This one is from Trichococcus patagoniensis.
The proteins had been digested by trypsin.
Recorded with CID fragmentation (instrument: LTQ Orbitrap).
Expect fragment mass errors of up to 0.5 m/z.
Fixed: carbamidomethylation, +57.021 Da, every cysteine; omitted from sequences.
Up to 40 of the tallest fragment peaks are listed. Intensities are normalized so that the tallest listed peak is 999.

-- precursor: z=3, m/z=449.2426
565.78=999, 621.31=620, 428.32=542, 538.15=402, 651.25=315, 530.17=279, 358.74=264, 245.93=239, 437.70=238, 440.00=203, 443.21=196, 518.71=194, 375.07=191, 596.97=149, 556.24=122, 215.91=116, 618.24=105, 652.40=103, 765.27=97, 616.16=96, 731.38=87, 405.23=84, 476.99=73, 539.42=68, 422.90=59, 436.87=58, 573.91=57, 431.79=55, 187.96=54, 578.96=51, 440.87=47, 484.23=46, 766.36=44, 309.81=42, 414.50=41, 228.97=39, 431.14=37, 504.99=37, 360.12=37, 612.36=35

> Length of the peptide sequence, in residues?
Length: 12 residues.

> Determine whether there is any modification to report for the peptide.
No reportable modification.

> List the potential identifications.
NTASQILEDARK [99%]

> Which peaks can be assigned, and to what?
618.24	y(5)
309.81	y(5)^2
731.38	y(6) +L
422.90	y(7)^2 +I
530.17	y(9)^2 +SQ
565.78	y(10)^2 +A
616.16	y(11)^2 +T
215.91	b(2) +NT
484.23	b(5)-H2O
443.21	parent-H2O^3

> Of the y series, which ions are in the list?
y5, y6, y7, y9, y10 and y11.

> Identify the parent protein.
Ribonuclease Y (rny, A0A2T5ILG4), residues 37 to 48.

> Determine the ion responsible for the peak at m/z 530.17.
The peak at m/z 530.17 is y(9)^2: the last 9 residues (SQILEDARK), charge 2+.

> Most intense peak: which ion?
Peak m/z 565.78 -> y(10)^2: the last 10 residues (ASQILEDARK), charge 2+.